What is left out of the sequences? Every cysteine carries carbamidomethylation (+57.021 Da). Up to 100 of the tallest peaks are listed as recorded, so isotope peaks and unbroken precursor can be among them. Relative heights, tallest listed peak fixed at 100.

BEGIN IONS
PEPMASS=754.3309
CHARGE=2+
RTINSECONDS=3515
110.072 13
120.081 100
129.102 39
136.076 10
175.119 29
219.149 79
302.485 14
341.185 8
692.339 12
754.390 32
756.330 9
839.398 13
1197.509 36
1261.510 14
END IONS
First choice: FVGDDAFSPYSM(ox)R
Conf.: fairly confident
Close rivals: none in contention
Modified residues: oxidation on M12; Chemical formula: C67H94N16O22S; Intensity explained: 71%; Bond coverage: 3 of 12; Neutral mass: 1506.647 Da; Residues the ladder does not order: F1-V2, G3-F7, S8-M12
Assignments:
- imm. F, 120.081
- a2, 219.149
- y11-64, 1197.509
- y1, 175.119
- y11, 1261.510
- y6-64, 692.339
- imm. Y, 136.076
- y6, 756.330

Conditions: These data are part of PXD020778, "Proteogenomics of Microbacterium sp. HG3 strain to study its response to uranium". Species sampled: Microbacterium sp. The study examines the proteome of Microbacterium sp. HG3 exposed to 10 µM uranyl nitrate compared with unexposed control cultures. Samples were taken 30 min, 4 h and 24 h after exposure, and spectra were searched against a protein database derived from the strain's complete genome. Enzymatic digestion was performed using trypsin. Spectra were acquired on Q Exactive HF.